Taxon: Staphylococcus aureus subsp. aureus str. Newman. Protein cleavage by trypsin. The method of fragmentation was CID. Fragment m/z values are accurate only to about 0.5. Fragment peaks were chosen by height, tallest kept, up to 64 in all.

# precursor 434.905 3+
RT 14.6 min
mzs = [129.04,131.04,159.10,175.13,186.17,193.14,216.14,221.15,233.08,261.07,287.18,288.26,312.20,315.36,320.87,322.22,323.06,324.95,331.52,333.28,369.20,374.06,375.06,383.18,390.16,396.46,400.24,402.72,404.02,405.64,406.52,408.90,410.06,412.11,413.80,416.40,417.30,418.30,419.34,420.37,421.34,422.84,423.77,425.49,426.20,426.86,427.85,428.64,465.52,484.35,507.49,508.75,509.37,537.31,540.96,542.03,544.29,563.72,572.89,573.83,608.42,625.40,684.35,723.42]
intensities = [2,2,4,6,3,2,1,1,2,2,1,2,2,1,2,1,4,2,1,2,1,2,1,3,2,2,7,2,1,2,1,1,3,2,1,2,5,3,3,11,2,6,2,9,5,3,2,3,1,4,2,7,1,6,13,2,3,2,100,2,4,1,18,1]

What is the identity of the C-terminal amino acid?
K, that is, lysine.

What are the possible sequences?
SAGASAQVLGKEGK, probability 0.95

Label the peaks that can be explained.
131.04 a_2 | 159.10 b_2 | 186.17 y_2-H2O | 508.75 y_10²⁺ | 544.29 y_11²⁺ | 572.89 y_12²⁺ | 608.42 y_13²⁺

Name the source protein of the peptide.
Large ribosomal subunit protein uL2 (rplB, A6QJ89), residues 157 to 170.

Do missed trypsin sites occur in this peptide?
1: after K11.